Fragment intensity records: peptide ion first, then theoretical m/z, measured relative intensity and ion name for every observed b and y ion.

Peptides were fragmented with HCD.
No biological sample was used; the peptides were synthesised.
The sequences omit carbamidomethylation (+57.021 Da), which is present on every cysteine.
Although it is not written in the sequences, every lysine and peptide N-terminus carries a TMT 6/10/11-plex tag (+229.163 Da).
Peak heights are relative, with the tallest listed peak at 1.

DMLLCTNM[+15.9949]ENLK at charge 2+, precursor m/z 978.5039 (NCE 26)
345.197/0.400(b(1)) 376.276/0.800(y(1)) 476.238/0.400(b(2)) 489.360/0.200(y(2)) 589.322/0.800(b(3))
603.403/0.200(y(3)) 702.406/1.000(b(4)) 862.436/0.400(b(5)) 963.484/0.200(b(6)) 1094.571/0.200(y(7))
1254.602/0.600(y(8)) 1367.686/0.400(y(9))

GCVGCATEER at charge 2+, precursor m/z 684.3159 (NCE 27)
175.119/0.490(y(1)) 287.192/0.110(b(1)) 304.162/1.000(y(2)) 546.291/0.140(b(3)) 603.312/0.080(b(4))
763.343/0.110(b(5)) 822.341/0.140(y(7)) 834.380/0.120(b(6)) 921.409/0.100(y(8)) 935.428/0.100(b(7))
1064.470/0.660(b(8)) 1193.513/0.260(b(9))

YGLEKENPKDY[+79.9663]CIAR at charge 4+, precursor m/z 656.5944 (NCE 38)
175.119/0.840(y(1)) 246.156/0.200(y(2)) 359.240/0.050(y(3)) 393.234/0.130(b(1)) 450.255/0.050(b(2))
519.271/0.030(y(4)) 525.323/0.130(b(5)++) 563.339/0.090(b(3)) 583.017/0.240(b(9)+++) 589.845/0.260(b(6)++)
621.359/1.000(b(10)+++) 644.665/0.170(y(11)+++) 646.866/0.620(b(7)++) 666.323/0.360(y(8)++) 687.680/0.050(y(12)+++)
692.382/0.120(b(4)) 702.369/0.100(b(11)+++) 723.344/0.140(y(9)++) 725.374/0.080(y(13)+++) 744.381/0.150(y(14)+++)
755.713/0.210(b(12)+++) 762.300/0.370(y(5)) 793.407/0.120(b(13)+++) 817.086/0.520(b(14)+++) 877.327/0.080(y(6))
1116.068/0.050(y(14)++)

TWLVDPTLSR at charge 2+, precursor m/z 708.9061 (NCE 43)
175.119/0.200(y(1)) 262.151/0.040(y(2)) 331.218/0.210(b(1)) 375.235/0.020(y(3)) 517.297/0.190(b(2))
573.336/1.000(y(5)) 630.381/0.180(b(3)) 688.362/0.010(y(6)) 729.450/0.080(b(4)) 787.431/0.010(y(7))
844.477/0.240(b(5)) 900.515/0.020(y(8)) 1042.577/0.010(b(7)) 1086.594/0.020(y(9))

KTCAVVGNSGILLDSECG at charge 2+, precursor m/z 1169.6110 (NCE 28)
236.070/0.190(y(2)) 567.172/0.060(y(5)) 587.428/0.110(b(1)) 680.256/0.100(y(6)) 688.392/0.050(b(9)++)
716.903/0.260(b(10)++) 773.445/0.720(b(11)++) 793.340/0.190(y(7)) 829.987/0.970(b(12)++) 886.529/0.500(b(13)++)
919.544/0.090(b(4)) 944.042/1.000(b(14)++) 987.558/0.180(b(15)++) 1018.612/0.330(b(5)) 1052.080/0.370(b(16)++)
1117.680/0.320(b(6)) 1132.095/0.260(b(17)++) 1174.702/0.050(b(7)) 1221.542/0.110(y(12)) 1288.745/0.120(b(8))
1375.777/0.060(b(9)) 1432.798/0.050(b(10)) 1545.882/0.140(b(11)) 1658.966/0.090(b(12))

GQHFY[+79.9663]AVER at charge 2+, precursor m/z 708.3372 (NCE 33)
175.119/1.000(y(1)) 287.192/0.200(b(1)) 304.162/0.280(y(2)) 350.192/0.040(b(4)++) 403.230/0.080(y(3))
415.250/0.400(b(2)) 471.707/0.340(b(5)++) 474.267/0.060(y(4)) 501.216/0.030(y(7)++) 507.226/0.530(b(6)++)
552.309/0.330(b(3)) 556.760/0.160(b(7)++) 621.281/0.130(b(8)++) 717.297/0.130(y(5)) 864.365/0.160(y(6))
942.407/0.090(b(5)) 1001.424/0.180(y(7)) 1013.444/0.090(b(6)) 1112.513/0.170(b(7)) 1241.555/0.240(b(8))